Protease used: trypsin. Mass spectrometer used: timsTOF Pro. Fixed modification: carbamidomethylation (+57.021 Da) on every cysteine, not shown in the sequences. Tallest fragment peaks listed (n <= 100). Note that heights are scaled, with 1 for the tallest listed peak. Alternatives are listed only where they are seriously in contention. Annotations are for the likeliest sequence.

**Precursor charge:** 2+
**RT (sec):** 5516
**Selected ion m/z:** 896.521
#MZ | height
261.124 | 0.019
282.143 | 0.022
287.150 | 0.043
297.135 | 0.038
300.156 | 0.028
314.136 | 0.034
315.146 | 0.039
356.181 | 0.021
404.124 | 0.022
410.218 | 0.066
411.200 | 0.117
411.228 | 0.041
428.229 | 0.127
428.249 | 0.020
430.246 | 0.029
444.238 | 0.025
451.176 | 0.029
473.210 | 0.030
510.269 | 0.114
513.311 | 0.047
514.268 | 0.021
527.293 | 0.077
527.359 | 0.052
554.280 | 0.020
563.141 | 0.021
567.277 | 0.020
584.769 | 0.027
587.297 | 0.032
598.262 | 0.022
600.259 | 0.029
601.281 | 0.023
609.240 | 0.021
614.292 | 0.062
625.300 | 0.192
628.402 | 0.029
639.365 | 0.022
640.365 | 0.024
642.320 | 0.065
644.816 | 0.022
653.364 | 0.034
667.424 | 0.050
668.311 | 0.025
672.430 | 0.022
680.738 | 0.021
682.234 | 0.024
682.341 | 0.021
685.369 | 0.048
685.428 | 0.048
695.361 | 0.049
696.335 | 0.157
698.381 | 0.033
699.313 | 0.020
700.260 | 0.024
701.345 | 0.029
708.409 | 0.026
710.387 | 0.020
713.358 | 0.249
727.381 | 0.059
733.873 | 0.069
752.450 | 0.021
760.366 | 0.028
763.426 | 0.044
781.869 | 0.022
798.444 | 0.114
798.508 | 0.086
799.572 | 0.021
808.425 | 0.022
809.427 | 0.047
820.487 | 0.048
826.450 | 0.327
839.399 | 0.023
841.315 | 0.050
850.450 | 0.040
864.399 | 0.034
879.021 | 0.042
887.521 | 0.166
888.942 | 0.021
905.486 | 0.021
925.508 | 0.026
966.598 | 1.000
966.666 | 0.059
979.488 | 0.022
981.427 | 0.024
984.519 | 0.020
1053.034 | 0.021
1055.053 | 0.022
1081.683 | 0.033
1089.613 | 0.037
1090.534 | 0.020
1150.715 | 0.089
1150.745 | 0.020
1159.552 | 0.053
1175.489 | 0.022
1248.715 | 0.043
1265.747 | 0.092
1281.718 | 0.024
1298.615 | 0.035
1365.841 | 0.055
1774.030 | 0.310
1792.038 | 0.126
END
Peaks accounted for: y5 (527.36); y6 +T (628.40); y7 +G (685.43); y8 +I (798.51); y10 +PA (966.60); y12 +AI (1150.72); y13 +D (1265.75); b2 +QW (315.15); b3 +I (428.23); b4 +V (527.29); b5 +D (642.32); b6 +A (713.36); b7 +I (826.45); y7-H2O (667.42); y13-NH3 (1248.72); b2-H2O (297.14); b3-H2O (410.22); b3-NH3 (411.20); b4-NH3 (510.27); b5-NH3 (625.30); b6-H2O (695.36); b6-NH3 (696.34); b7-H2O (808.43); b7-NH3 (809.43); b8-H2O (905.49); b10-H2O (1089.61); a2 (287.15); a6 (685.37); precursor-H2O++ (887.52); precursor (1792.04); internal-DAI (300.16); internal-WIVD (514.27)
Call: QWIVDAIPAIGTPVALK
Chance of being right: 0.99
Theoretical neutral mass: 1791.0295 Da | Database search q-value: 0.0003 | Order not fixed by the main ion series: Q1-W2, P8-A9, P13-K17